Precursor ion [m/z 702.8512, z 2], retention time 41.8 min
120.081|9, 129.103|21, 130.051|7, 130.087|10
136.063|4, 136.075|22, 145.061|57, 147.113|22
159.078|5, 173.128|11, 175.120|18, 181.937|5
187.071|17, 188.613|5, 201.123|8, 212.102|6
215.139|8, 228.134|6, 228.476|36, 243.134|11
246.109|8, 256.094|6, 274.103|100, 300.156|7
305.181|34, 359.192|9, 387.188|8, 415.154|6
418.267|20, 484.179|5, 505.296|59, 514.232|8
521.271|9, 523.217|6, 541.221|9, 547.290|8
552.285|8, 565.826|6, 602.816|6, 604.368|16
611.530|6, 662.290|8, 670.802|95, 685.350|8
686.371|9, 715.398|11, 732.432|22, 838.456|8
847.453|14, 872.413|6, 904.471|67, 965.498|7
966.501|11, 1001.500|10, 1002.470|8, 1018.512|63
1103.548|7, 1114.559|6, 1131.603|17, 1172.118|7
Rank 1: SGELNGDQVSLGTK 0.99
Formula: C57H97N17O24
Intensity explained: 65%
Bonds covered: 11 of 13
Source protein: Protein CUSTOS (CUSTOS, Q96C57)
Location: 223-236
Protein's organism: Homo sapiens
Neutral mass: 1403.688 Da
Order taken from the database: S1-G2, G12-T13
Ion assignments:
274.103,b3
904.471,y9
1018.512,y10
505.296,y5
145.061,b2
305.181,y3
732.432,y7
147.113,y1
129.103,y1-H2O
418.267,y4
187.071,GE internal
1131.603,y11
604.368,y6
847.453,y8
715.398,y7-NH3
243.134,EL internal
173.128,SL-CO internal
1001.500,y10-NH3
130.087,y1-NH3
359.192,a4
541.221,b6-NH3
201.123,SL internal
246.109,a3
387.188,b4
215.139,EL-CO internal
300.156,GEL internal
1114.559,y11-NH3
228.134,LN internal
256.094,b3-H2O
159.078,GT internal

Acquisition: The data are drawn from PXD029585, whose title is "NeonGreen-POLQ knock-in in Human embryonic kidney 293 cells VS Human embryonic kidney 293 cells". Organism: Homo sapiens. Experimental condition: strain: HEK-293T; material: nuclear extract; extract: mNeonGreen-Trap immunoprecipitation. Protease: trypsin. How were the spectra acquired? On Orbitrap Exploris 480, using HCD.